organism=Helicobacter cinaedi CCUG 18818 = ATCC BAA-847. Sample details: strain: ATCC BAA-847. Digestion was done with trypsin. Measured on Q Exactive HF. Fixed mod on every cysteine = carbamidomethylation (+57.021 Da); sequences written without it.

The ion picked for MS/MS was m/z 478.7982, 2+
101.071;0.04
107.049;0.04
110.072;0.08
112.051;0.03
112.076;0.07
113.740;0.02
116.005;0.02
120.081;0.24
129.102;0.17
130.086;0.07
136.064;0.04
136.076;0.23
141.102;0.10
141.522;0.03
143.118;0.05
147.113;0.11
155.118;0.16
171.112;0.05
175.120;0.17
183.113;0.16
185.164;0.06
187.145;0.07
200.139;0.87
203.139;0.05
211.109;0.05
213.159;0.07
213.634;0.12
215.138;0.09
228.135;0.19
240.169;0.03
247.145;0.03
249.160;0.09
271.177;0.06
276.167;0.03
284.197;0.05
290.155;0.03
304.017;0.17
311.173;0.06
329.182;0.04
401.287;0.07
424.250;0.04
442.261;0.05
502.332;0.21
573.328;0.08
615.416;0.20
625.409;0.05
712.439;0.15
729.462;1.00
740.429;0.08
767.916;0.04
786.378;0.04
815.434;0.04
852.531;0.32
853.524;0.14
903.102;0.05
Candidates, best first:
#1 NINLTLLR 0.99
PTMs: none; Mass error: +0.4 ppm; Matched intensity: 49%; Bonds covered: 5 of 7; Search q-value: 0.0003; Protein match: Phosphate ABC transporter ATP-binding protein (pstB, A0AAI8MLW6); Location: 23-30; Species: Helicobacter cinaedi; Measured neutral mass: 955.582 Da
Peak labels: y1+ = 175.120, int LT-CO = 187.145, a2+ = 200.139, b2-NH3+ = 211.109, int LT = 215.138, b2+ = 228.135, y2-NH3+ = 271.177, int NLT-H2O = 311.173, int NLT = 329.182, y3+ = 401.287, y4+ = 502.332, y5+ = 615.416, y6-NH3+ = 712.439, y6+ = 729.462